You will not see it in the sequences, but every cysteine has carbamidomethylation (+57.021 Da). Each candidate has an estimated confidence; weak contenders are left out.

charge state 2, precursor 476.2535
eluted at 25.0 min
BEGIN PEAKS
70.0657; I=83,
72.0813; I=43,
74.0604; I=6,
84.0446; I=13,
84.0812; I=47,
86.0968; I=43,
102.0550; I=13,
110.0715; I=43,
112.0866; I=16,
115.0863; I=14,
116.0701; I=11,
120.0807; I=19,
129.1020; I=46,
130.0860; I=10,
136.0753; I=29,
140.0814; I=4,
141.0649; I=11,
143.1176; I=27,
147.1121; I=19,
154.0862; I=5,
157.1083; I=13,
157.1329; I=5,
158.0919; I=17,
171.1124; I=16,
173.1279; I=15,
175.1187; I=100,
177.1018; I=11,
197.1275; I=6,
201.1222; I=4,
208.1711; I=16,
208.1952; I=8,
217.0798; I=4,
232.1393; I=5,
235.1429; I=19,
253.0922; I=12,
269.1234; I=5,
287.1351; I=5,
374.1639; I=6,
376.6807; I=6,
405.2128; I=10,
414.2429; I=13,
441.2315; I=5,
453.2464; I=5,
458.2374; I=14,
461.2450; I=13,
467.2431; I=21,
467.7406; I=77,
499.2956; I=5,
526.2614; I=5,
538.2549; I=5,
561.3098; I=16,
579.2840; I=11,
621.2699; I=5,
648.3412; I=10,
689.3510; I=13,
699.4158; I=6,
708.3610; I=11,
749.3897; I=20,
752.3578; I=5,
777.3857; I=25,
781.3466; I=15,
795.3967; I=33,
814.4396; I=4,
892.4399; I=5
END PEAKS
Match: RSAVFSER
Match confidence: confident
Not ruled out: -
Mods: none; Molecular formula: C40H66N14O13; Intensity explained: 43%; Backbone bonds with an ion: 6 of 7; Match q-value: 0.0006; Protein: DNA repair ATPase (RAM_12125, A0A9R0NUP5); Taxon: Amycolatopsis mediterranei; Precursor neutral mass: 950.492 Da
Peak annotations: immonium V (72.0813), immonium E-H2O (84.0446), immonium E (102.0550), immonium R-NH3 (112.0866), immonium F (120.0807), y1-H2O (157.1083), y1-NH3 (158.0919), y1 (175.1187), y2-NH3 (287.1351), y3-NH3 (374.1639), internal-SAVF (405.2128), b4 (414.2429), parent-H2O++ (467.2431), parent-NH3++ (467.7406), y4 (538.2549), b5 (561.3098), b6 (648.3412), y6 (708.3610), a7 (749.3897), b7 (777.3857), y7 (795.3967)

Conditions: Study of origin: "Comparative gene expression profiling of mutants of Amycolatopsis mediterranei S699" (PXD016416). The material is from Amycolatopsis mediterranei S699. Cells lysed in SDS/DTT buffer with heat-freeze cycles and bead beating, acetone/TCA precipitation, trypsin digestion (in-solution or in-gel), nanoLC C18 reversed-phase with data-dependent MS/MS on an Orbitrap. The sample: material: cells. Digestion protease: trypsin. The spectra were recorded on Q Exactive.